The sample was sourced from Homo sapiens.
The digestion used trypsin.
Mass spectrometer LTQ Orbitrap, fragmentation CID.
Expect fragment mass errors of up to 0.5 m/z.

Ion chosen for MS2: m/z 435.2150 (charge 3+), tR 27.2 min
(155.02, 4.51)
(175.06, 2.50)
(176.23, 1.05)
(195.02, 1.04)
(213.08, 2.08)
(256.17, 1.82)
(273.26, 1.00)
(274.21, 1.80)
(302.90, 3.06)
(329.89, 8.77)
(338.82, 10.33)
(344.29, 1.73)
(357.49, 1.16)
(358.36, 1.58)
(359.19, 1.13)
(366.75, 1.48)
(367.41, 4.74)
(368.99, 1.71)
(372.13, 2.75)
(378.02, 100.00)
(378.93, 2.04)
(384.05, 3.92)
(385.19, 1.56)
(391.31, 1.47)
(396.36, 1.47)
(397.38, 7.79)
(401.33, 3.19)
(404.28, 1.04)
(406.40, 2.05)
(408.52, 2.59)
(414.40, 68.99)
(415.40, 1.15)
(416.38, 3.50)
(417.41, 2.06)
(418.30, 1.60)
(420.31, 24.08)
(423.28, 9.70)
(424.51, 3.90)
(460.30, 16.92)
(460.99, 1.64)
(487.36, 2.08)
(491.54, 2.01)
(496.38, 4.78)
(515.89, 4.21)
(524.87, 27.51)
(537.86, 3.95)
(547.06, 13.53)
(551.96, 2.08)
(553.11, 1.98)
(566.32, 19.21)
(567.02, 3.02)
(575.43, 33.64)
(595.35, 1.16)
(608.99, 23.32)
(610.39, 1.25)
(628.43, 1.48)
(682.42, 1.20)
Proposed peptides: unknown
Measured neutral mass: 1302.623 Da